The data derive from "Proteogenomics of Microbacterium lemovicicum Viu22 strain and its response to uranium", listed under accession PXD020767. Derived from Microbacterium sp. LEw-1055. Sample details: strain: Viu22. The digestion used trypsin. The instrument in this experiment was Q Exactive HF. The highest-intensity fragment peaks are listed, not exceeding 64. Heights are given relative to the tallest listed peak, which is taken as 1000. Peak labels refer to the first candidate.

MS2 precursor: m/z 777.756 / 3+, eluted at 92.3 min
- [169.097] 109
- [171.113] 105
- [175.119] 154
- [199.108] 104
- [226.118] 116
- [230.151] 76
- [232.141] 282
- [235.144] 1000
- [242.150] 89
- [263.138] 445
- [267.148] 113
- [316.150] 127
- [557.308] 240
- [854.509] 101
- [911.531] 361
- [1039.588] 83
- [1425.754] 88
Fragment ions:
y1 +R: 175.119
y7: 854.509
y8 +G: 911.531
y9 +Q: 1039.588
b2 +YV: 263.138
a2: 235.144
internal TK: 230.151
internal LQ: 242.150
internal VTD: 316.150
Proposed peptide: YVVTDVTKDGTLQGPNLELLR (good, 90%)
Formula: C103H171N27O34
Monoisotopic mass: 2330.2482 Da
Measured neutral mass: 2330.246 Da